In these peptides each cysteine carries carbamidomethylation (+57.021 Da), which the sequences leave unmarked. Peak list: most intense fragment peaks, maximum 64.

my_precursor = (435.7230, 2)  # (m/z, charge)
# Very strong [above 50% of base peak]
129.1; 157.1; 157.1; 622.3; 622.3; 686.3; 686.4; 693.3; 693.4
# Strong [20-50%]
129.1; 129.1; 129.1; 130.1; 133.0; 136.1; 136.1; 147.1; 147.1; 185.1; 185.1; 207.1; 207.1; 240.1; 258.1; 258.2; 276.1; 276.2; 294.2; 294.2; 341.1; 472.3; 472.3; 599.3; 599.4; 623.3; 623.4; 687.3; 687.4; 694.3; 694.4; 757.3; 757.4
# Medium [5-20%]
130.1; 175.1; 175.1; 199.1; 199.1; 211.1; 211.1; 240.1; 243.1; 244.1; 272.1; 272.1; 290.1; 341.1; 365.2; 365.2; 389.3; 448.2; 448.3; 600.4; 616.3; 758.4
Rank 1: LASSM(+15.99)AFK, 99%
Modifications: oxidation on M5
Calculated monoisotopic mass: 869.4317 Da
Error: -0.3 ppm
Matched intensity: 29%
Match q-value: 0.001
Annotation:
129.1 → y(1)-H2O
147.1 → y(1)
157.1 → a(2)
185.1 → b(2)
244.1 → a(3)
272.1 → b(3)
276.2 → y(2)-H2O
294.2 → y(2)
341.1 → b(4)-H2O
365.2 → y(3)
599.4 → y(5)
600.4 → y(5) M+1
686.4 → y(6)
687.3 → y(6) M+1
757.3 → y(7)

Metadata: The digesting enzyme was trypsin. Mass spectrometer used: Orbitrap Fusion Lumos. Expect fragment mass errors of up to 0.5 m/z.